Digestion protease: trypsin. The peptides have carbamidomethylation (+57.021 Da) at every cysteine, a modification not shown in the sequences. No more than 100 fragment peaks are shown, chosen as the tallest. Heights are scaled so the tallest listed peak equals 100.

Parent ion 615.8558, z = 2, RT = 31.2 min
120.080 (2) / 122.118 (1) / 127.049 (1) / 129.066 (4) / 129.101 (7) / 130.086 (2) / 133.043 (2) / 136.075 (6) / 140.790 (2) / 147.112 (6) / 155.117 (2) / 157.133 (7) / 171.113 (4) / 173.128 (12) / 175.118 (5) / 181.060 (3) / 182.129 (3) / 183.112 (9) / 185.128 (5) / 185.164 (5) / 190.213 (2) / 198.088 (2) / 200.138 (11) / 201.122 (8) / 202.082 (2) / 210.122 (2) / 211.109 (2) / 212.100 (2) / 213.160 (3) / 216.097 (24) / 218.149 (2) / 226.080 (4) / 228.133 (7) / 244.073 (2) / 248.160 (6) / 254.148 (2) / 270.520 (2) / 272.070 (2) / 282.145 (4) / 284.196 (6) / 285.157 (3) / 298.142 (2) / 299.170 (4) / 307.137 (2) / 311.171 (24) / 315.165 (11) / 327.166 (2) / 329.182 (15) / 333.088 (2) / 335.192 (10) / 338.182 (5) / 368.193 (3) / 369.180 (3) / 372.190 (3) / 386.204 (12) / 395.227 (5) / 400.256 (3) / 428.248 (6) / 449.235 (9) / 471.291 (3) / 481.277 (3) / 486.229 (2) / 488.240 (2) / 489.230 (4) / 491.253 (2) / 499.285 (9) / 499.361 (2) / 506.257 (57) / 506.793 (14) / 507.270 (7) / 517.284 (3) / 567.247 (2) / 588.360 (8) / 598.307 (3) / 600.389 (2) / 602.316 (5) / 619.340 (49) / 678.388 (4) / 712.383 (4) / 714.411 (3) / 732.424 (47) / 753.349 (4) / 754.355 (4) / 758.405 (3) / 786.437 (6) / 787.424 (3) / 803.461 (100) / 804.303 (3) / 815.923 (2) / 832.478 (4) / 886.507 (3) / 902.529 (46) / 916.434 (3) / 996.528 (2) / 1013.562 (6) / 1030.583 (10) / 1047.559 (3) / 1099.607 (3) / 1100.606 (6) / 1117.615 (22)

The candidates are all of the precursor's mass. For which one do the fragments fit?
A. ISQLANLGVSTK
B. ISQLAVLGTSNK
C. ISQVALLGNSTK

Answer: C
b and y ions matched to peaks: 9 for A, 10 for B and 15 for C.

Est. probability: 0.99
Annotation: 147.112 (y1 +K) | 248.160 (y2 +T) | 335.192 (y3 +S) | 449.235 (y4 +N) | 506.257 (y5 +G) | 619.340 (y6 +L) | 732.424 (y7 +L) | 803.461 (y8 +A) | 902.529 (y9 +V) | 1030.583 (y10 +Q) | 1117.615 (y11 +S) | 201.122 (b2 +IS) | 329.182 (b3 +Q) | 428.248 (b4 +V) | 499.285 (b5 +A) | 129.101 (y1-H2O) | 130.086 (y1-NH3) | 488.240 (y5-H2O) | 489.230 (y5-NH3) | 602.316 (y6-NH3) | 714.411 (y7-H2O) | 786.437 (y8-NH3) | 1013.562 (y10-NH3) | 506.793 (y10-H2O 2+) | 1099.607 (y11-H2O) | 183.112 (b2-H2O) | 311.171 (b3-H2O) | 481.277 (b5-H2O) | 173.128 (a2) | 400.256 (a4) | 471.291 (a5) | 157.133 (int(AL-CO)) | 171.113 (int(VA)) | 185.128 (int(AL)) | 198.088 (int(SQ-H2O)) | 200.138 (int(QV-CO)) | 202.082 (int(NS)) | 216.097 (int(SQ)) | 228.133 (int(QV)) | 284.196 (int(VAL)) | 285.157 (int(LGN)) | 299.170 (int(QVA)) | 315.165 (int(SQV)) | 372.190 (int(LGNS)) | 386.204 (int(SQVA))